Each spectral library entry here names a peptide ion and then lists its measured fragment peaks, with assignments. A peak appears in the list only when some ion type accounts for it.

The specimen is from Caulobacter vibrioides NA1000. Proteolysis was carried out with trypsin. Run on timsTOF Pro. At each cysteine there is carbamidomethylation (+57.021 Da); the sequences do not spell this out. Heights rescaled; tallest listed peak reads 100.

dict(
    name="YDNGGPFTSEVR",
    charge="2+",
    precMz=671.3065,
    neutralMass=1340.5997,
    peak_list=[(251.104,10,"a2"),(274.188,10,"y2"),(279.099,9,"b2"),(344.123,3,"int. DNGG"),(359.168,3,"int. GGPF"),(393.142,8,"b3"),(403.232,5,"y3"),(433.211,3,"int. PFTS"),(450.157,8,"b4"),(479.192,3,"a5"),(490.155,11,"b5-NH3"),(490.260,44,"y4"),(507.180,10,"b5"),(591.308,38,"y5"),(662.295,24,"precursor-H2O^2"),(738.382,8,"y6"),(751.304,6,"b7"),(818.406,3,"y7-NH3"),(835.325,5,"b8-NH3"),(835.430,89,"y7"),(892.450,39,"y8"),(949.471,51,"y9"),(1045.505,11,"y10-H2O"),(1046.489,4,"y10-NH3"),(1063.516,51,"y10"),(1160.525,9,"y11-H2O"),(1161.509,5,"y11-NH3"),(1178.542,19,"y11"),(1341.602,100,"precursor")]
)
Reliability: very strong, 99%

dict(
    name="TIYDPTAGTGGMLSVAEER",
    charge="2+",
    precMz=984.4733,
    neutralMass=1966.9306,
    peak_list=[(378.196,3,"b3"),(433.212,2,"y3"),(477.200,2,"int. YDPT"),(493.231,8,"b4"),(504.241,19,"y4"),(603.309,3,"y5"),(691.331,3,"b6"),(729.355,4,"y15-H2O^2"),(762.369,5,"b7"),(795.880,6,"y16^2"),(803.427,3,"y7"),(973.464,3,"y9-H2O"),(975.466,3,"precursor-H2O^2"),(991.476,2,"y9"),(1048.518,11,"y10"),(1206.581,15,"y12"),(1278.619,2,"b13"),(1475.713,31,"y15"),(1753.805,17,"y17"),(1967.934,100,"precursor")]
)
Reliability: very strong, 99%

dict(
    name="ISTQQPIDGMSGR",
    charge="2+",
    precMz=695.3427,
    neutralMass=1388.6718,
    peak_list=[(232.144,4,"y2"),(284.159,5,"b3-H2O"),(317.145,2,"int. STQ"),(319.172,7,"y3"),(412.216,9,"b4-H2O"),(471.723,3,"y9-H2O^2"),(480.734,6,"y9^2"),(507.232,18,"y5"),(536.255,6,"y10-NH3^2"),(540.269,2,"b5-H2O"),(558.289,41,"b5"),(586.766,5,"y11-NH3^2"),(595.285,11,"y11^2"),(622.262,17,"y6"),(655.340,3,"b6"),(686.334,3,"precursor-H2O^2"),(686.826,3,"precursor-NH3^2"),(735.344,3,"y7"),(832.395,100,"y8"),(960.459,30,"y9"),(1172.545,7,"y11-NH3"),(1389.672,34,"precursor")]
)
Reliability: very strong, 99%

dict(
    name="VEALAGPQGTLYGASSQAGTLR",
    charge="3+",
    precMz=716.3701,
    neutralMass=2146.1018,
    peak_list=[(292.130,12,"int. YGA"),(300.160,22,"b3"),(410.224,10,"y8^2"),(413.236,18,"b4"),(446.275,17,"y4"),(465.245,9,"y10-H2O^2"),(517.306,51,"y5"),(541.289,9,"b6"),(555.786,18,"y11^2"),(628.330,21,"y6-NH3"),(645.370,39,"y6"),(732.392,22,"y7"),(803.913,10,"y16^2"),(819.424,40,"y8"),(906.472,11,"b10-H2O"),(924.468,17,"b10"),(947.486,100,"y10"),(1037.560,39,"b11"),(1110.554,91,"y11"),(1663.841,27,"y17")]
)
Reliability: very strong, 99%